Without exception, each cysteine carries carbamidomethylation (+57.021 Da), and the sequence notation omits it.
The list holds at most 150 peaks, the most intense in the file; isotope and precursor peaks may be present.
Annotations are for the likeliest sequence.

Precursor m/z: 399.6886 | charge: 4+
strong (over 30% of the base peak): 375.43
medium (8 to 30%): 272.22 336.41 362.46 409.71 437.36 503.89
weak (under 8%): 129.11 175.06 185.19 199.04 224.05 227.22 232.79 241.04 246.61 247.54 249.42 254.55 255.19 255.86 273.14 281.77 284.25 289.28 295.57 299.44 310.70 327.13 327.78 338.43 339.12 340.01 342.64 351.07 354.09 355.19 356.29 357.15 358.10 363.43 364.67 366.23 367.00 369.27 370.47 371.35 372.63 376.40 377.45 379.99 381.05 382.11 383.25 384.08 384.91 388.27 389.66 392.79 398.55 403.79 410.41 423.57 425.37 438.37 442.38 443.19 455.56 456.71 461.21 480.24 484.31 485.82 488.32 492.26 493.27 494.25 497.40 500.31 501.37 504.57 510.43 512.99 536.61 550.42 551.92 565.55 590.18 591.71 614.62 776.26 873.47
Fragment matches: {"369.27": "y3 +PPR", "362.46": "y6++ +PEK", "503.89": "y9++ +PGE", "336.41": "y9+++", "437.36": "b7++", "550.42": "b9++ +PE", "492.26": "b4-H3PO4", "246.61": "b4-H3PO4++", "388.27": "b7-H3PO4++", "501.37": "b9-H3PO4++", "272.22": "y2 or b2", "409.71": "b11-H3PO4+++ or y11-H3PO4+++", "375.43": "prec-H3PO4++++", "370.47": "y3 isotope", "493.27": "b4-H3PO4 isotope"}
Call: RDT[Phospho]HPGEPEKPPR
Confidence in the match: almost certain
Runners-up: none in contention
Elemental formula: C64H103N22O24P
Theoretical neutral mass: 1594.7253 Da
Error: -0.0 ppm
Explained intensity: 73%
Backbone bonds with an ion: 4 of 12
Protein: Myelin expression factor 2 (Myef2, Q8C854)
Organism: Mus musculus

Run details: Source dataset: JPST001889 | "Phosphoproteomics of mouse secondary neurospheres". The sample comes from Mus musculus. The study asks whether chitinase-like protein 3 (CHIL3), secreted by endothelial colony-forming cells, acts as a niche factor for neural stem cells. Mouse secondary neurospheres were cultured with recombinant CHIL3 or with control medium plus FGF-2 and EGF for 3 or 7 days, and their phosphoproteomes were compared by label-free nanoLC-MS/MS. Conditions of this sample: material: secondary neurospheres (neural stem cells). The digestion used trypsin. Run on LTQ Orbitrap. Fragment masses are of low resolution, good to about 0.5 m/z.